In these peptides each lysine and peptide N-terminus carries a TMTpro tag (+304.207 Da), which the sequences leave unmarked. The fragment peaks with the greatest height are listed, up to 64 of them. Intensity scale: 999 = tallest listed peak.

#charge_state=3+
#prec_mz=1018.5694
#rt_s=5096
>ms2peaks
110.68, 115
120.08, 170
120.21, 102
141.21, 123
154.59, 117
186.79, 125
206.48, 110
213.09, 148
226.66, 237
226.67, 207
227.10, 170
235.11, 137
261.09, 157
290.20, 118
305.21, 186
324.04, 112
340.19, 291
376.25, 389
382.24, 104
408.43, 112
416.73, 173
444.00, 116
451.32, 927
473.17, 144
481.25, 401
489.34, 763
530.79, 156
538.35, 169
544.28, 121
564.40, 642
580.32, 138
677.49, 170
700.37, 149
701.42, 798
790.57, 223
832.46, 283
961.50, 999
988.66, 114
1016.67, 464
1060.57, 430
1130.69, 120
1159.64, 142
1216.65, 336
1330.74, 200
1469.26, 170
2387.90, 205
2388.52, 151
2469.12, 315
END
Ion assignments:
451.32  y1 +K
564.40  y2 +L
677.49  y3 +L
790.57  y4 +L
1016.67  y6 +PE
376.25  b1 +A
489.34  b2 +L
701.42  b4 +PD
832.46  b5 +M
961.50  b6 +E
1060.57  b7 +V
1159.64  b8 +V
1216.65  b9 +G
1330.74  y22-H2O²⁺
213.09  internal PD
227.10  internal PE
235.11  internal FS
261.09  internal ME
340.19  internal PEL
473.17  internal PDME
120.08  imm(F)
305.21  cleaved tag
Match: ALPDMEVVGLNFSSATTPELLLK, probability 99%
Monoisotopic mass: 3052.7016 Da
Intensity explained: 67%
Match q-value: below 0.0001
Protein match: Cytoplasmic dynein 1 heavy chain 1 (DYNC1H1, Q14204)
Location: 2611-2633
Protein's organism: Homo sapiens
Observed mass: 3052.686 Da
Residues the ladder does not order: P3-D4, L10-T17, P18-E19

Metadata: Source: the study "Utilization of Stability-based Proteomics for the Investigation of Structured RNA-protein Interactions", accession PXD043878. The sample originates from Homo sapiens. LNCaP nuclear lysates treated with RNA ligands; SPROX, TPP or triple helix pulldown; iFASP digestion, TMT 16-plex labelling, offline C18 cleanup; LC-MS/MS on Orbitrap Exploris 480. Experimental condition: strain: LNCaP; material: nuclear lysate. Enzyme used for proteolysis: trypsin. Mass spectrometer Orbitrap Exploris 480, fragmentation HCD.